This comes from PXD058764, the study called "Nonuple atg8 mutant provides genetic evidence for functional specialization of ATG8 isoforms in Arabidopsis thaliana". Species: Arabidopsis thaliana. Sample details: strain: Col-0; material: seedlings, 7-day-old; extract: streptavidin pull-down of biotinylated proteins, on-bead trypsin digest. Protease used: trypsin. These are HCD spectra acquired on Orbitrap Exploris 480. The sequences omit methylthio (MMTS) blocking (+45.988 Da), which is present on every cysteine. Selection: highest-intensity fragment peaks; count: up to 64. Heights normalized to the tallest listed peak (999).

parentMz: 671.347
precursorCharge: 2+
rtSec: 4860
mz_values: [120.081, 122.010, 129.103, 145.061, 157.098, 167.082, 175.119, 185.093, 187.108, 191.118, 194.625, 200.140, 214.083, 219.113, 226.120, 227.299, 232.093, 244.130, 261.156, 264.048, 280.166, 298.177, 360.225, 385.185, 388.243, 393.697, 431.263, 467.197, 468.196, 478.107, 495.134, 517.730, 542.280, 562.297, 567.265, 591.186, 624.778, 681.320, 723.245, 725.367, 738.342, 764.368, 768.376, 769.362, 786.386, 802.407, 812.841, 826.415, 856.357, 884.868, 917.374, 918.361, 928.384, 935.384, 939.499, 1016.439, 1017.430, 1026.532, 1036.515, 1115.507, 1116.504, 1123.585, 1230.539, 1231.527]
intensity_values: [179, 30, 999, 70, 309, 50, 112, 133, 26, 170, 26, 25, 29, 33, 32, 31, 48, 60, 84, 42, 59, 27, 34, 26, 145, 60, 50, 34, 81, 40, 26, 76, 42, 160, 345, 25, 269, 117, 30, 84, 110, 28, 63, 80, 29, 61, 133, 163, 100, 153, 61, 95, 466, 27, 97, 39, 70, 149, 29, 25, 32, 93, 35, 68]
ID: AFPSITYMAVNK (near certain)
Modified residues: none; Calculated mass: 1340.6799 Da; Explained intensity: 39%; Bonds covered: 9 of 11; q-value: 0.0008; Observed mass: 1340.679 Da
Peaks accounted for: F immonium = 120.081 | y1-18 = 129.103 | a2 = 191.118 | b2 = 219.113 | y2-17 = 244.130 | y2 = 261.156 | int. PSI-18 = 280.166 | int. PSI = 298.177 | y3 = 360.225 | b4-18 = 385.185 | y4 = 431.263 | int. TYMA = 467.197 | y5 = 562.297 | y6 = 725.367 | y7 = 826.415 | y8 = 939.499 | y9 = 1026.532 | y10 = 1123.585